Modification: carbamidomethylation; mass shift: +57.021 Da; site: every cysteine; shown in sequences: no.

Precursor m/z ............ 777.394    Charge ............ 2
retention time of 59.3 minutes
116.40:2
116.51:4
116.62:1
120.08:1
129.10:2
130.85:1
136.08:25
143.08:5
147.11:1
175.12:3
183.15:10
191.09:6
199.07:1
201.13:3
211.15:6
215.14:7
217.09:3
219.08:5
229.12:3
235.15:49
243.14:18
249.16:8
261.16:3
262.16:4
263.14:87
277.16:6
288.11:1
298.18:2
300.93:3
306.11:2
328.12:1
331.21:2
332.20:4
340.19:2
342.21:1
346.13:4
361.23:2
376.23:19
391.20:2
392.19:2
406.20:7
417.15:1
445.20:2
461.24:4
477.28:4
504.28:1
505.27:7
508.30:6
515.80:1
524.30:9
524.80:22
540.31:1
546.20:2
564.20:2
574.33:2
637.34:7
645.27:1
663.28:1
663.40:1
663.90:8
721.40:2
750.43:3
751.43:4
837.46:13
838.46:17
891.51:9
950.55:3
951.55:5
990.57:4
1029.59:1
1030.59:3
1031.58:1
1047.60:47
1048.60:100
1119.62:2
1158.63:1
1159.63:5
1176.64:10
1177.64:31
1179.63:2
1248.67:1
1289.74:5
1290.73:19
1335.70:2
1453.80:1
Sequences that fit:
  SMSEEVIGFIEANK [90%]
Chemical formula: C67H108N16O24S
Monoisotopic mass: 1552.7443 Da
Intensity explained: 9%
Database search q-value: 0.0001
Precursor neutral mass: 1552.773 Da
Labelled peaks:
- 147.11: y(1)
- 261.16: y(2)
- 332.20: y(3)
- 461.24: y(4)
- 574.33: y(5)
- 721.40: y(6)
- 891.51: y(8)
- 990.57: y(9)
- 1119.62: y(10)
- 1248.67: y(11)
- 1335.70: y(12)
- 219.08: b(2)
- 306.11: b(3)
- 564.20: b(5)
- 663.28: b(6)
- 129.10: y(1)-H2O
- 288.11: b(3)-H2O
- 417.15: b(4)-H2O
- 546.20: b(5)-H2O
- 645.27: b(6)-H2O
- 191.09: a(2)
- 120.08: imm F
Apparently also in the isolation window: VYIEPISLEFVSR (2+, m/z 776.44): y(1) 175.12, y(2) 262.16, b(2) 263.14, y(3) 361.23, b(3) 376.23, b(4) 505.27, y(4) 508.30, y(5) 637.34, y(6) 750.43, y(7) 837.46, y(8) 950.55, y(9) 1047.60, y(10) 1176.64

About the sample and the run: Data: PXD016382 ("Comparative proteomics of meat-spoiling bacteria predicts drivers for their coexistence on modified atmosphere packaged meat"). Conditions of this sample: material: bacterial cells; medium: meat simulation medium; time: exponential growth phase. The peptides result from digestion with trypsin. The peptide ions were fragmented by HCD; the mass spectrometer was Q Exactive HF-X.